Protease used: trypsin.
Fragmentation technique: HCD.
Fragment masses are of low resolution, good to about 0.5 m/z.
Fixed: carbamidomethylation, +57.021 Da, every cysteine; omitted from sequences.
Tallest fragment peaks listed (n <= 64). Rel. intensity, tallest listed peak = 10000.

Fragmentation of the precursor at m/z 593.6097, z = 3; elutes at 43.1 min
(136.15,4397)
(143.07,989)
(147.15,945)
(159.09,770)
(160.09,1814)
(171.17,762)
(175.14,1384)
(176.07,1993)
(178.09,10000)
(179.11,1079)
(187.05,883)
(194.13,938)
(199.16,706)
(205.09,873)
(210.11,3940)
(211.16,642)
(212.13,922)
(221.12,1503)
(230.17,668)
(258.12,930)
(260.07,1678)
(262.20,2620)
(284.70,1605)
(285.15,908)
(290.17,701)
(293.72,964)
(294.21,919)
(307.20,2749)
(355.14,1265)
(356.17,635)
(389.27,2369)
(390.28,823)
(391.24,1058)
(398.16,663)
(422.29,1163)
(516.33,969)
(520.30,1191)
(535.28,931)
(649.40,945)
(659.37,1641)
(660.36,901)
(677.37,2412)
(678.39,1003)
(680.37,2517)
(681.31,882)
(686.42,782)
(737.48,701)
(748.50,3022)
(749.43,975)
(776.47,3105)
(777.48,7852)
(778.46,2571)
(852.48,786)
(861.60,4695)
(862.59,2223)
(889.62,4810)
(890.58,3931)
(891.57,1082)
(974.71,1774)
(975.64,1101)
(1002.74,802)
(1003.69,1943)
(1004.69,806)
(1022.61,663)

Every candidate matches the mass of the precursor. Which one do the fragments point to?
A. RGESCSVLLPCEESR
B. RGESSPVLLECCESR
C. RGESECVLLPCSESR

The peptide is RGESCSVLLPCEESR (A). b and y ions matched: 13 for A, 6 for B and 3 for C.

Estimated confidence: confident, 99%
Ions assigned: y1 = 175.14 | y2 = 262.20 | y3 = 391.24 | y4 = 520.30 | a6 = 649.40 | b6-18 = 659.37 | b6-18 isotope = 660.36 | b6 = 677.37 | b6 isotope = 678.39 | y5 = 680.37 | y5 isotope = 681.31 | b7 = 776.47 | y6 = 777.48 | y6 isotope = 778.46 | b8 = 889.62 | b9 = 1002.74 | y8 = 1003.69 | y8 isotope = 1004.69